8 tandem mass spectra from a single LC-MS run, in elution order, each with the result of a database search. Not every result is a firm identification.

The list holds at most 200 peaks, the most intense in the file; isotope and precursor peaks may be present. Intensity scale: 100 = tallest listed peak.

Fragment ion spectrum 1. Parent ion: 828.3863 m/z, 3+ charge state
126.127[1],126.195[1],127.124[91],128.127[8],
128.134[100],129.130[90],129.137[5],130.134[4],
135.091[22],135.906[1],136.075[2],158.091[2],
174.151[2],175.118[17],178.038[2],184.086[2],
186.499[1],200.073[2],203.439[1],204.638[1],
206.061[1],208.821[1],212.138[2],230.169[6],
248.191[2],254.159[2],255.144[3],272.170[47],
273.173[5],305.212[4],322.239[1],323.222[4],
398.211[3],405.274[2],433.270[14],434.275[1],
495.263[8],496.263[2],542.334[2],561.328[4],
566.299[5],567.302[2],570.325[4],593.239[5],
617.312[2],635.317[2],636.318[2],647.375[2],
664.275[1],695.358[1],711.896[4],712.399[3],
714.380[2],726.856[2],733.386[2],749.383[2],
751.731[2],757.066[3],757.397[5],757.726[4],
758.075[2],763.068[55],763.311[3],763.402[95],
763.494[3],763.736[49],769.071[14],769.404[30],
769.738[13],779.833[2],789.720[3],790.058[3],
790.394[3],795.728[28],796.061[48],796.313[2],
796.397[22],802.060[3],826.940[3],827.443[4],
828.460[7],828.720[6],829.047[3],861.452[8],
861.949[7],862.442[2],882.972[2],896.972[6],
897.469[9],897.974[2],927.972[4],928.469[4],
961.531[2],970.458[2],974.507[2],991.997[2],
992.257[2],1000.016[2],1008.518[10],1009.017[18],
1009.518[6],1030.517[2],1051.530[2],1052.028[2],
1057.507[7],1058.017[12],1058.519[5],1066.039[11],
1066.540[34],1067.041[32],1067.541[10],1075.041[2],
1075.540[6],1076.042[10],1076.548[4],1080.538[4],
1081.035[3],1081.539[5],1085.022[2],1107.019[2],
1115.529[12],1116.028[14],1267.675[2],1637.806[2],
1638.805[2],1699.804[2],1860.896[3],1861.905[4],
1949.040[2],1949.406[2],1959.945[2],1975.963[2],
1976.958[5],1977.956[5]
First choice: [TMTpro]-QHYQK[TMTpro]ETES[Phospho]APGS[Phospho]PR
Estimated confidence: 85%
Competing matches: [TMTpro]-QHYQK[TMTpro]ET[Phospho]ESAPGS[Phospho]PR (prob. 15%)
The peaks do not settle the modification site.
Molecular formula: C88[13C]14H163N25[15N]4O38P2
Peak annotations under the best match: 175.12 y1+, 272.17 y2+, 593.24 y5+, 664.28 y6+, 433.27 b1+, 570.33 b2+, 733.39 b3+, 861.45 b4+, 647.38 b5++, 711.90 b6++, 158.09 y1-NH3+, 254.16 y2-H2O+, 255.14 y2-NH3+, 398.21 y4-H3PO4+, 495.26 y5-H3PO4+, 566.30 y6-H3PO4+, 896.97 b10-H3PO4++, 1057.51 b13-H3PO4++, 405.27 a1+, 542.33 a2+, 795.73 prec-H3PO4+++, 136.08 immonium Y, 305.21 intact tag, 126.13 reporter ion, 127.12 reporter ion, 128.13 reporter ion, 128.13 reporter ion, 129.13 reporter ion, 129.14 reporter ion, 130.13 reporter ion, 273.17 y2+ isotope, 434.28 b1+ isotope, 496.26 y5-H3PO4+ isotope, 567.30 y6-H3PO4+ isotope, 712.40 b6++ isotope, 796.06 prec-H3PO4+++ isotope, 796.40 prec-H3PO4+++ 2nd isotope, 897.47 b10-H3PO4++ isotope, 897.97 b10-H3PO4++ 2nd isotope, 1058.02 b13-H3PO4++ isotope, 1058.52 b13-H3PO4++ 2nd isotope

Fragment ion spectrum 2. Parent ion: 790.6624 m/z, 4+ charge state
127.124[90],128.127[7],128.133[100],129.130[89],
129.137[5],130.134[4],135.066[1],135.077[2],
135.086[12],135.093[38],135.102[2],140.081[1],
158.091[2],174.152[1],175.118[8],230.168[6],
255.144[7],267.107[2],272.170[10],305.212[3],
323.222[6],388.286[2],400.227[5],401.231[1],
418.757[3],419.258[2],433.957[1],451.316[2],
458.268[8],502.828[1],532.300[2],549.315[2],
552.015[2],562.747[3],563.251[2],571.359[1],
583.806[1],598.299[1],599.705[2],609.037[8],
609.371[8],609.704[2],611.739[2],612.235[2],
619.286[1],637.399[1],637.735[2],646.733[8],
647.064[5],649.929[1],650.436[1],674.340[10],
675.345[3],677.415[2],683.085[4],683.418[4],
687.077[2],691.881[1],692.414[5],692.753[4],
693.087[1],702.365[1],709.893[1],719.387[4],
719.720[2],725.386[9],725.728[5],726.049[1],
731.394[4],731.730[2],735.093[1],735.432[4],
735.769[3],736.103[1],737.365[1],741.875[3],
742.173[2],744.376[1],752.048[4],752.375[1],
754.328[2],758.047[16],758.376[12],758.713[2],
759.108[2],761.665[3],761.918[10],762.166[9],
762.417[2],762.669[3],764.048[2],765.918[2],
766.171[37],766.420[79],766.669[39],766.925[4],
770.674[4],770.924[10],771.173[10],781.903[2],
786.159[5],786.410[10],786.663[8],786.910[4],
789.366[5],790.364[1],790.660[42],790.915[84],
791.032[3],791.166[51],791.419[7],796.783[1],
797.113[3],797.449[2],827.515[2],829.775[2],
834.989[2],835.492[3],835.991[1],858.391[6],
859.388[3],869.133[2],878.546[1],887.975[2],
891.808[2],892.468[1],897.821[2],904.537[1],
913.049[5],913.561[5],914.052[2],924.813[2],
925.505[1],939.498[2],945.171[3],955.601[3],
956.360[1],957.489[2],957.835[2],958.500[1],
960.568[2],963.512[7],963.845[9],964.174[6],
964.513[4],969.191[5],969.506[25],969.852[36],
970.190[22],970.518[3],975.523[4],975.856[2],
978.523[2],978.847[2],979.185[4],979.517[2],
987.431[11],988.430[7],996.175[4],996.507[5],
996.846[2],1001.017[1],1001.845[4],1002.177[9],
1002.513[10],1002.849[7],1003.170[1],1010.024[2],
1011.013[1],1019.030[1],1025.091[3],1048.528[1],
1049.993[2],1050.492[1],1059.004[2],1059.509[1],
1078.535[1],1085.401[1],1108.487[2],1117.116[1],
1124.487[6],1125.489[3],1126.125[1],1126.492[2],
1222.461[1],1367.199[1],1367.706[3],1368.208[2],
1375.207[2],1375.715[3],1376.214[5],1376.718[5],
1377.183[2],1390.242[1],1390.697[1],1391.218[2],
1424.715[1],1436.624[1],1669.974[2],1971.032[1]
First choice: [TMTpro]-K[TMTpro]K[TMTpro]EIQNGNLHES[Phospho]DSESVPR
Estimated confidence: 99%
Molecular formula: C113[13C]21H223N32[15N]6O46P
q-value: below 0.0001
Peak annotations: 175.12 y1+, 272.17 y2+, 458.27 y4+, 674.34 y6+, 956.36 y8+, 1085.40 y9+, 1222.46 y10+, 611.74 y10++, 649.93 b3++, 827.52 b6++, 552.02 b6+++, 913.05 b8++, 609.04 b8+++, 646.73 b9+++, 692.41 b10+++, 735.43 b11+++, 158.09 y1-NH3+, 255.14 y2-NH3+, 858.39 y8-H3PO4+, 987.43 y9-H3PO4+, 1124.49 y10-H3PO4+, 562.75 y10-H3PO4++, 619.29 y11-H3PO4++, 904.54 b8-NH3++, 766.17 prec-H3PO4++++, 786.16 prec-H2O++++, 786.41 prec-NH3++++, 790.66 prec++++, 305.21 intact tag, 127.12 reporter ion, 128.13 reporter ion, 128.13 reporter ion, 129.13 reporter ion, 129.14 reporter ion, 130.13 reporter ion, 563.25 y10-H3PO4++ isotope, 609.37 b8+++ isotope, 609.70 b8+++ 2nd isotope, 612.24 y10++ isotope, 647.06 b9+++ isotope, 650.44 b3++ isotope, 675.35 y6+ isotope, 692.75 b10+++ isotope, 693.09 b10+++ 2nd isotope, 735.77 b11+++ isotope, 736.10 b11+++ 2nd isotope, 766.42 prec-H3PO4++++ isotope, 766.67 prec-H3PO4++++ 2nd isotope, 766.93 prec-H3PO4++++ 3rd isotope, 786.66 prec-NH3++++ isotope, 786.91 prec-NH3++++ 2nd isotope, 790.92 prec++++ isotope, 791.17 prec++++ 2nd isotope, 791.42 prec++++ 3rd isotope, 859.39 y8-H3PO4+ isotope, 988.43 y9-H3PO4+ isotope, 1125.49 y10-H3PO4+ isotope, 1126.49 y10-H3PO4+ 2nd isotope

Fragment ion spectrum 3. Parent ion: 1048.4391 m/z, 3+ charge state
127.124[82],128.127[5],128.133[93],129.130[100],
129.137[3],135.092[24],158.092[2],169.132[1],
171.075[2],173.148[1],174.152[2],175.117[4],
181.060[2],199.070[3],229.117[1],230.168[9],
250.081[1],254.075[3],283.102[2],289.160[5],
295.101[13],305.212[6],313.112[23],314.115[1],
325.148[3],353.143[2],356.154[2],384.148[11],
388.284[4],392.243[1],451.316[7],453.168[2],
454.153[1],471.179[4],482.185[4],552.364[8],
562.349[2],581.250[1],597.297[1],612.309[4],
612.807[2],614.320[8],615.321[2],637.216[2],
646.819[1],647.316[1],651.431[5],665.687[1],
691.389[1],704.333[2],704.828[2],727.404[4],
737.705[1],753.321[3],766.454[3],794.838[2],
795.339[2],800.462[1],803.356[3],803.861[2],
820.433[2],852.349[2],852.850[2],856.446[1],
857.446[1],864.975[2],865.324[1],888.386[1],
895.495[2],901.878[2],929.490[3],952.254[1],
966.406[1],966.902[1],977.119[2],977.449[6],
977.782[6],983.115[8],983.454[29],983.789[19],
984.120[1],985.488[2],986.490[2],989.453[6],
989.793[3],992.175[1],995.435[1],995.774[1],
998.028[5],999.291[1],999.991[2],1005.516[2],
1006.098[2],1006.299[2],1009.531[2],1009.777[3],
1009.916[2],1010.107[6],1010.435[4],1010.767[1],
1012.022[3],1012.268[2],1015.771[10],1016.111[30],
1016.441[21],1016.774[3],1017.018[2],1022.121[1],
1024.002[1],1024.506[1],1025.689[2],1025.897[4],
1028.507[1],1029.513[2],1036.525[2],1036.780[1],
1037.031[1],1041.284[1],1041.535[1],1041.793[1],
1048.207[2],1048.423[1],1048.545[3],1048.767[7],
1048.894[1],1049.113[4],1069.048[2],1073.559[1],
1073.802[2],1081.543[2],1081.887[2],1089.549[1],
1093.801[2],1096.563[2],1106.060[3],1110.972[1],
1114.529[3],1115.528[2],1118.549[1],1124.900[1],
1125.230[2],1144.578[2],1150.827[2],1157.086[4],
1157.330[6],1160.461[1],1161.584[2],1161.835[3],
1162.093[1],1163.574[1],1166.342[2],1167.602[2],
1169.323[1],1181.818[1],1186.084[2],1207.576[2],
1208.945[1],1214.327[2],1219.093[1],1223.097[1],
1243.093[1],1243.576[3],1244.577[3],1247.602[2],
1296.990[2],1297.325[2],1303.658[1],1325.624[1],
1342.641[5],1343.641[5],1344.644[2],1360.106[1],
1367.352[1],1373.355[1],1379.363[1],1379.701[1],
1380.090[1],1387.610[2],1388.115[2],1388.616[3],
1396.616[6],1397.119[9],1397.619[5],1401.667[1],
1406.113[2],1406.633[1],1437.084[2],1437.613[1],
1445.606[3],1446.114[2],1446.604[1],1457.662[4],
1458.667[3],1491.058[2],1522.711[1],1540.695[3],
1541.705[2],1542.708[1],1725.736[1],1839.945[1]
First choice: [TMTpro]-S[Phospho]QTTTERDSDT[Phospho]DVEEEELPVENR
Estimated confidence: 50%
Competing matches: [TMTpro]-SQTTTERDS[Phospho]DT[Phospho]DVEEEELPVENR (prob. 25%); [TMTpro]-SQT[Phospho]TTERDSDT[Phospho]DVEEEELPVENR (prob. 5%)
The peaks do not settle the modification site.
Peak annotations under the best match: 175.12 y1+, 289.16 y2+, 614.32 y5+, 727.40 y6+, 856.45 y7+, 985.49 y8+, 1114.53 y9+, 1243.58 y10+, 1342.64 y11+, 1457.66 y12+, 753.32 b10++, 158.09 y1-NH3+, 597.30 y5-NH3+, 1325.62 y11-NH3+, 1540.70 y13-H3PO4+, 646.82 b9-H3PO4++, 704.33 b10-H3PO4++, 794.84 b11-H3PO4++, 852.35 b12-H3PO4++, 901.88 b13-H3PO4++, 966.41 b14-H3PO4++, 305.21 intact tag, 127.12 reporter ion, 128.13 reporter ion, 128.13 reporter ion, 129.13 reporter ion, 129.14 reporter ion, 615.32 y5+ isotope, 647.32 b9-H3PO4++ isotope, 704.83 b10-H3PO4++ isotope, 795.34 b11-H3PO4++ isotope, 852.85 b12-H3PO4++ isotope, 857.45 y7+ isotope, 966.90 b14-H3PO4++ isotope, 986.49 y8+ isotope, 1115.53 y9+ isotope, 1244.58 y10+ isotope, 1343.64 y11+ isotope, 1344.64 y11+ 2nd isotope, 1458.67 y12+ isotope, 1541.71 y13-H3PO4+ isotope, 1542.71 y13-H3PO4+ 2nd isotope

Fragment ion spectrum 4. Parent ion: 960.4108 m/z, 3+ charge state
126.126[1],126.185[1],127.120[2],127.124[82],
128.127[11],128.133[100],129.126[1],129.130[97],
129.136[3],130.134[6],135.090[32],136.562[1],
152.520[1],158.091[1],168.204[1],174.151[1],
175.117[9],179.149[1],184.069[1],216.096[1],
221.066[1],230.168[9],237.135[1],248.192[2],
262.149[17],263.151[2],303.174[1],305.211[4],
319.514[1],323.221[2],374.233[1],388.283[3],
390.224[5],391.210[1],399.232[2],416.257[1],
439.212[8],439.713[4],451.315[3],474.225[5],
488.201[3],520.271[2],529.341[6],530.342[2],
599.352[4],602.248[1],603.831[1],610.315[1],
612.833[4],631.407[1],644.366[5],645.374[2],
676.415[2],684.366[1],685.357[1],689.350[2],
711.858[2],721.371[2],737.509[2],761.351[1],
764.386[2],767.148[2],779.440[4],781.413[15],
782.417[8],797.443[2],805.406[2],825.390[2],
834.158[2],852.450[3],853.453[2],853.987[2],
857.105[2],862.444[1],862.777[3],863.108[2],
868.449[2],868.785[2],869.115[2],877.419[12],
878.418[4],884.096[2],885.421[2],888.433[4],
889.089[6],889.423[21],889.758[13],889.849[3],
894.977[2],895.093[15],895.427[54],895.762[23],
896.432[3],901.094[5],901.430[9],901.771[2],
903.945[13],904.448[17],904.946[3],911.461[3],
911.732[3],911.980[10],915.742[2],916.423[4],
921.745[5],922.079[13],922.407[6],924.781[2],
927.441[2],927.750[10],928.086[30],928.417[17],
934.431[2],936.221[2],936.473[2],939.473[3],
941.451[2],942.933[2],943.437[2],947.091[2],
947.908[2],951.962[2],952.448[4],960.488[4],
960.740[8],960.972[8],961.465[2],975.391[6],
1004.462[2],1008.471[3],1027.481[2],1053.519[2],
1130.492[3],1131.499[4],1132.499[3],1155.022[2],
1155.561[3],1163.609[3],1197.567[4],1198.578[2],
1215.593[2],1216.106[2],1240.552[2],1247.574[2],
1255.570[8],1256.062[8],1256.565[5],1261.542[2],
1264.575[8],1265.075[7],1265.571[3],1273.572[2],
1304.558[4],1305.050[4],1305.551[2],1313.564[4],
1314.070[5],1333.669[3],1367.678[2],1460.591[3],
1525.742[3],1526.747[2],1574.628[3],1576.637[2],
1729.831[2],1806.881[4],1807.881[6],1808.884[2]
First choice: [TMTpro]-K[TMTpro]TSS[Phospho]DDES[Phospho]EEDEDDLLQR
Estimated confidence: 45%
Competing matches: [TMTpro]-K[TMTpro]TS[Phospho]SDDES[Phospho]EEDEDDLLQR (prob. 35%); [TMTpro]-K[TMTpro]T[Phospho]SSDDES[Phospho]EEDEDDLLQR (prob. 10%)
The peaks do not settle the modification site.
Peak annotations under the best match: 175.12 y1+, 303.17 y2+, 416.26 y3+, 529.34 y4+, 644.37 y5+, 888.43 y7+, 1261.54 y10+, 737.51 b1+, 158.09 y1-NH3+, 399.23 y3-NH3+, 1574.63 y13-H3PO4+, 612.83 b6-H3PO4++, 927.75 prec-H3PO4+++, 305.21 intact tag, 126.13 reporter ion, 127.12 reporter ion, 127.12 reporter ion, 128.13 reporter ion, 128.13 reporter ion, 129.13 reporter ion, 129.13 reporter ion, 129.14 reporter ion, 130.13 reporter ion, 530.34 y4+ isotope, 645.37 y5+ isotope, 928.09 prec-H3PO4+++ isotope, 928.42 prec-H3PO4+++ 2nd isotope

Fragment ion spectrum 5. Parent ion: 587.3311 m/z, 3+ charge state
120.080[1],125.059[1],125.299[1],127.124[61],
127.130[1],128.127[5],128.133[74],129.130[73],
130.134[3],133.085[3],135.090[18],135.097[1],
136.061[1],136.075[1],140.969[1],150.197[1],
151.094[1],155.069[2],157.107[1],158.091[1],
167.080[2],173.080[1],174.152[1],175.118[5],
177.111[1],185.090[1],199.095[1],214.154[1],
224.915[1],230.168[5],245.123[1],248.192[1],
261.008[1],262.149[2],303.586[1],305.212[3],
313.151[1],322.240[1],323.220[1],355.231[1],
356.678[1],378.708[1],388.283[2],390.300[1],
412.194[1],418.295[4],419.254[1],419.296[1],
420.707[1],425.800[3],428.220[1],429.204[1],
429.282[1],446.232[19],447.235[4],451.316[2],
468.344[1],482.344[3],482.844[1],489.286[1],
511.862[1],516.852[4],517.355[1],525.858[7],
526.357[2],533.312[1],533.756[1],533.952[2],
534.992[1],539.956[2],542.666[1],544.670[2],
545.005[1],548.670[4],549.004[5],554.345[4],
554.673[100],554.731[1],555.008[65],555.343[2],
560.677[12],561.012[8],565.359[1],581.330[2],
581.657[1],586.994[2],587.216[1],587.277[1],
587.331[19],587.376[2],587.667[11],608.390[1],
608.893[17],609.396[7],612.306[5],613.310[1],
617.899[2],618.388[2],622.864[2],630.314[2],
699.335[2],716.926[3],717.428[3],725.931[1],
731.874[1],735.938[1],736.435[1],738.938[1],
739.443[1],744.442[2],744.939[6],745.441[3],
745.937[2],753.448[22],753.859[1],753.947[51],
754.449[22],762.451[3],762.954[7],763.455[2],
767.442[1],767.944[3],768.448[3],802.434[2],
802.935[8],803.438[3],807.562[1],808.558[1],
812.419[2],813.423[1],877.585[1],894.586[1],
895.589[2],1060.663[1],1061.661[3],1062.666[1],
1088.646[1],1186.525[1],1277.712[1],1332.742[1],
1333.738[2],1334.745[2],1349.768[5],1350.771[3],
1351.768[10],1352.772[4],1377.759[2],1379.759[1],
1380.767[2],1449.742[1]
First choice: [TMTpro]-LK[TMTpro]LS[Phospho]PSPSSR
Estimated confidence: 65%
Competing matches: [TMTpro]-LK[TMTpro]LSPS[Phospho]PSSR (prob. 35%)
The peaks do not settle the modification site.
Peak annotations under the best match: 175.12 y1+, 262.15 y2+, 446.23 y4+, 630.31 y6+, 418.30 b1+, 425.80 b2++, 482.34 b3++, 157.11 y1-H2O+, 158.09 y1-NH3+, 245.12 y2-NH3+, 428.22 y4-H2O+, 429.20 y4-NH3+, 612.31 y6-H2O+, 699.34 y7-H3PO4+, 812.42 y8-H3PO4+, 622.86 y9-H3PO4++, 516.85 b4-H3PO4++, 608.89 b6-H3PO4++, 390.30 a1+, 554.67 prec-H3PO4+++, 581.33 prec-H2O+++, 581.66 prec-NH3+++, 587.33 prec+++, 167.08 int. PS-H2O, 185.09 int. PS, 305.21 intact tag, 127.12 reporter ion, 127.13 reporter ion, 128.13 reporter ion, 128.13 reporter ion, 129.13 reporter ion, 130.13 reporter ion, 419.30 b1+ isotope, 447.24 y4+ isotope, 482.84 b3++ isotope, 517.36 b4-H3PO4++ isotope, 555.01 prec-H3PO4+++ isotope, 555.34 prec-H3PO4+++ 2nd isotope, 587.67 prec+++ isotope, 609.40 b6-H3PO4++ isotope, 613.31 y6-H2O+ isotope, 813.42 y8-H3PO4+ isotope

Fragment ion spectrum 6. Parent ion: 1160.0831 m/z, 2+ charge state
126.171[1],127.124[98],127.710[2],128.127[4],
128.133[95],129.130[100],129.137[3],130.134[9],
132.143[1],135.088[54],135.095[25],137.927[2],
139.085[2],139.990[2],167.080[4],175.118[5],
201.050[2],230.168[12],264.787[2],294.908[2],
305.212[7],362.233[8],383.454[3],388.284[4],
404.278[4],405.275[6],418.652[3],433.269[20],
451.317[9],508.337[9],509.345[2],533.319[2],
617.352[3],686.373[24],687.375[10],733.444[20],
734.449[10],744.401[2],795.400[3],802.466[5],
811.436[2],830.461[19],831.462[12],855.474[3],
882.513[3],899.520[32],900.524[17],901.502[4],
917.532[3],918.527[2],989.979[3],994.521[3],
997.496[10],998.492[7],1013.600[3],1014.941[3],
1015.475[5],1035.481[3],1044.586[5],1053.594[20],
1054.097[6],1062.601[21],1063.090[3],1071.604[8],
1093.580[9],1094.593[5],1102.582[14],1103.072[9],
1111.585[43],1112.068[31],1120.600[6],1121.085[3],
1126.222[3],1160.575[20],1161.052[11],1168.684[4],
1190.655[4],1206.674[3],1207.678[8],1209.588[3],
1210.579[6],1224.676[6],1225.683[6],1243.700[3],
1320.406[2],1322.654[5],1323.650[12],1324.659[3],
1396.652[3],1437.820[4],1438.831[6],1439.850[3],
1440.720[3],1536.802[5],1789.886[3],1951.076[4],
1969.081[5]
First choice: [TMTpro]-GAPSS[Phospho]PATGVLPS[Phospho]PQGK[TMTpro]
Estimated confidence: 98%
Molecular formula: C83[13C]14H163N21[15N]4O35P2
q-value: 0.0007
Peak annotations: 451.32 y1+, 508.34 y2+, 733.44 y4+, 997.50 y6+, 362.23 b1+, 433.27 b2+, 617.35 b4+, 1322.65 b11+, 802.47 y5-H3PO4+, 899.52 y6-H3PO4+, 1168.68 y9-H3PO4+, 1437.82 y12-H3PO4+, 686.37 b5-H3PO4+, 1035.48 b8-H2O+, 1224.68 b11-H3PO4+, 405.28 a2+, 305.21 intact tag, 127.12 reporter ion, 128.13 reporter ion, 128.13 reporter ion, 129.13 reporter ion, 129.14 reporter ion, 130.13 reporter ion, 132.14 reporter ion, 509.35 y2+ isotope, 687.38 b5-H3PO4+ isotope, 734.45 y4+ isotope, 900.52 y6-H3PO4+ isotope, 998.49 y6+ isotope, 1225.68 b11-H3PO4+ isotope, 1438.83 y12-H3PO4+ isotope

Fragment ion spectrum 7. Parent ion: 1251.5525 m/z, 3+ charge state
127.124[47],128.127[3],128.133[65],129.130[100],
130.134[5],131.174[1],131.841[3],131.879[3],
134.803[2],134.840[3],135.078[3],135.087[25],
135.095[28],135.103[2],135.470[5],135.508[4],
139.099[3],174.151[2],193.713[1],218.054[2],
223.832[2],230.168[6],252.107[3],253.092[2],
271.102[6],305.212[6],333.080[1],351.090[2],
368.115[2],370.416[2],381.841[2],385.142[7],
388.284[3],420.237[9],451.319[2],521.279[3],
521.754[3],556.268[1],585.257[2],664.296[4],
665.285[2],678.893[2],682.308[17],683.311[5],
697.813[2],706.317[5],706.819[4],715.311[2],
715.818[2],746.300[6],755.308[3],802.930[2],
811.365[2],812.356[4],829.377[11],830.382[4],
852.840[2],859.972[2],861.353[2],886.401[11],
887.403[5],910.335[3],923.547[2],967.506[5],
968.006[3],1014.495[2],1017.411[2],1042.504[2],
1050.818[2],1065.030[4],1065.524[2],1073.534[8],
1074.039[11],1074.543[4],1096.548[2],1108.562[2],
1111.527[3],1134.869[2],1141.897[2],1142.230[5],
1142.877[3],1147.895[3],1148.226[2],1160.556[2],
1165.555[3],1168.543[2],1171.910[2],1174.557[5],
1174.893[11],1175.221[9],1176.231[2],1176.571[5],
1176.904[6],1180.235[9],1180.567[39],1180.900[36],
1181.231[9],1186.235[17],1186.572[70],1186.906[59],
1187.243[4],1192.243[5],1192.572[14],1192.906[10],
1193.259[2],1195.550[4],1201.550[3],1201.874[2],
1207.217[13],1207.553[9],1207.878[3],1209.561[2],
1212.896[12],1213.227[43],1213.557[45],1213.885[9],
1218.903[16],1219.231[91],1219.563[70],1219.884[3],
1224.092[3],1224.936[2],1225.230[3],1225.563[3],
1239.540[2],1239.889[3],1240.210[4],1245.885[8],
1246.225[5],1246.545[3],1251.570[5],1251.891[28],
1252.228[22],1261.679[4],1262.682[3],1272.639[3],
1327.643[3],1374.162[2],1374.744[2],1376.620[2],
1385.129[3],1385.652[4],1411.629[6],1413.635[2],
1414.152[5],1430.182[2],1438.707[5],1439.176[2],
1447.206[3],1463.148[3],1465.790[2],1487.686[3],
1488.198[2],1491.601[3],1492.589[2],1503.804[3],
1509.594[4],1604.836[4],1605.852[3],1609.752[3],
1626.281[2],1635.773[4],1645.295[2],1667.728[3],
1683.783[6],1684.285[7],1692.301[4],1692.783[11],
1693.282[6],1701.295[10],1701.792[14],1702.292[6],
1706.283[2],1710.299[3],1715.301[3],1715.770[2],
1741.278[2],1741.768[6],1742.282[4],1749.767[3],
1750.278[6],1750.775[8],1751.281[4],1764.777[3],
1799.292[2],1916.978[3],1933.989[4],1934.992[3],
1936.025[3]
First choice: [TMTpro]-DTYSDRS[Phospho]GSSS[Phospho]PDSEITELK[TMTpro]FPSINHD
Estimated confidence: 35%
Competing matches: [TMTpro]-DTYSDRSGS[Phospho]SS[Phospho]PDSEITELK[TMTpro]FPSINHD (prob. 20%); [TMTpro]-DTYSDRSGSS[Phospho]S[Phospho]PDSEITELK[TMTpro]FPSINHD (prob. 15%); [TMTpro]-DTYSDRS[Phospho]GS[Phospho]SSPDSEITELK[TMTpro]FPSINHD (prob. 15%)
The peaks do not settle the modification site.
Peak annotations under the best match: 271.10 y2+, 385.14 y3+, 585.26 y5+, 682.31 y6+, 829.38 y7+, 1261.68 y8+, 1374.74 y9+, 1503.80 y10+, 1604.84 y11+, 802.93 y11++, 1933.99 y14+, 967.51 y14++, 1073.53 y16++, 420.24 b1+, 521.28 b2+, 886.40 b5+, 1042.50 b6+, 521.75 b6++, 852.84 b12++, 910.34 b13++, 1741.77 b25++, 253.09 y2-H2O+, 368.12 y3-NH3+, 664.30 y6-H2O+, 665.29 y6-NH3+, 811.37 y7-H2O+, 812.36 y7-NH3+, 1916.98 y14-NH3+, 1065.03 y16-NH3++, 1385.13 y22-H3PO4++, 1111.53 b7-H3PO4+, 556.27 b7-H3PO4++, 1168.54 b8-H3PO4+, 1509.59 b11-H3PO4+, 755.31 b11-H3PO4++, 861.35 b13-H3PO4++, 1413.64 b20-H3PO4++, 1635.77 b24-H3PO4++, 1692.78 b25-H3PO4++, 1218.90 prec-H3PO4+++, 1245.89 prec-NH3+++, 305.21 intact tag, 127.12 reporter ion, 128.13 reporter ion, 128.13 reporter ion, 129.13 reporter ion, 130.13 reporter ion, 683.31 y6+ isotope, 830.38 y7+ isotope, 887.40 b5+ isotope, 968.01 y14++ isotope, 1065.52 y16-NH3++ isotope, 1074.04 y16++ isotope, 1074.54 y16++ 2nd isotope, 1246.23 prec-NH3+++ isotope, 1262.68 y8+ isotope, 1605.85 y11+ isotope, 1693.28 b25-H3PO4++ isotope, 1742.28 b25++ isotope, 1934.99 y14+ isotope

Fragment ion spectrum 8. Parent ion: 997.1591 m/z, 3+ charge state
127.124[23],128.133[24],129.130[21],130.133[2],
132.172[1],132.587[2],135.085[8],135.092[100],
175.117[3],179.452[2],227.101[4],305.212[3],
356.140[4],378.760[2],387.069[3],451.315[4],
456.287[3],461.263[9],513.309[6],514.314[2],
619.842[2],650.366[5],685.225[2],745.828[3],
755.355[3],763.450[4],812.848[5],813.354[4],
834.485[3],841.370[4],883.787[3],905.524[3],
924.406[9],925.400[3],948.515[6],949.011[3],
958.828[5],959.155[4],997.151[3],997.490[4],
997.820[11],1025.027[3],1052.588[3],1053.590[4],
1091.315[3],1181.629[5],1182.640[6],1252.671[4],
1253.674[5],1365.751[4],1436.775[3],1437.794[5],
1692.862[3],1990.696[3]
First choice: [TMTpro]-SS[Phospho]PGQTPEEGAQALAEFAALHGPALR
Estimated confidence: 85%
Competing matches: [TMTpro]-S[Phospho]SPGQTPEEGAQALAEFAALHGPALR (prob. 15%)
The peaks do not settle the modification site.
Molecular formula: C121[13C]7H203N34[15N]2O44P
Peak annotations under the best match: 175.12 y1+, 456.29 y4+, 513.31 y5+, 650.37 y6+, 763.45 y7+, 834.49 y8+, 905.52 y9+, 1052.59 y10+, 1181.63 y11+, 1252.67 y12+, 1365.75 y13+, 1436.78 y14+, 841.37 b5+, 461.26 b2-H3PO4+, 924.41 b6-H2O+, 997.15 prec+++, 227.10 int. PE, 356.14 int. PEE, 305.21 intact tag, 127.12 reporter ion, 128.13 reporter ion, 129.13 reporter ion, 130.13 reporter ion, 514.31 y5+ isotope, 997.49 prec+++ isotope, 997.82 prec+++ 2nd isotope, 1182.64 y11+ isotope, 1253.67 y12+ isotope

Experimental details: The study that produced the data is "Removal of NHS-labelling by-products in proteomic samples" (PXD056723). The study's record names Homo sapiens and Bos taurus. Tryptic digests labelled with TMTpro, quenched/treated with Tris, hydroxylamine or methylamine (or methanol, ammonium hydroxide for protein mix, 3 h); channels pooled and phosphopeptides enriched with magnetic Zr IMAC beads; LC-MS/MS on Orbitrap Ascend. Enzymatic digestion was performed using trypsin. Mass spectrometer Orbitrap Ascend, fragmentation HCD.